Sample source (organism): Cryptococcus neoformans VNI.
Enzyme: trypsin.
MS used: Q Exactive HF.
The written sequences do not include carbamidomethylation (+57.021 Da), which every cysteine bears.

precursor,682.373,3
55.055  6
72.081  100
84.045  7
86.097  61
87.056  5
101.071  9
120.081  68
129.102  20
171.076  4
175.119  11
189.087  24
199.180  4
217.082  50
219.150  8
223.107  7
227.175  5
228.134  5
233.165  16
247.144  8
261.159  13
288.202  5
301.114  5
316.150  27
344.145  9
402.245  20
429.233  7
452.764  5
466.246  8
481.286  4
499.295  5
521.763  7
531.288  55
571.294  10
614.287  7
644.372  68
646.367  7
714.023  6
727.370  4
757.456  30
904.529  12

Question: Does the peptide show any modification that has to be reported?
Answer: Modifications to report: none.

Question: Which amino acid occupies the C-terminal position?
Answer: That is arginine (R).

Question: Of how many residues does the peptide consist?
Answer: 18 residues long.

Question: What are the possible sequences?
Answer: SEVLKGENGQVFLLENLR - 99%

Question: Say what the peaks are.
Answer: 175.119 is y1 | 288.202 is y2 | 402.245 is y3 | 531.288 is y4 | 644.372 is y5 | 757.456 is y6 | 904.529 is y7 | 452.764 is y7++ | 217.082 is b2 | 316.150 is b3 | 429.233 is b4 | 521.763 is b10++ | 571.294 is b11++ | 189.087 is a2 | 199.180 is int LL-CO | 219.150 is int VF-CO | 227.175 is int LL | 228.134 is int QV | 233.165 is int FL-CO | 247.144 is int VF | 261.159 is int FL | 301.114 is int GEN | 72.081 is imm(V) | 84.045 is imm(E-H2O) | 86.097 is imm(L/I) | 87.056 is imm(N) | 101.071 is imm(Q) | 120.081 is imm(F)

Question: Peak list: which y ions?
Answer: y1, y2, y3, y4, y5, y6 and y7.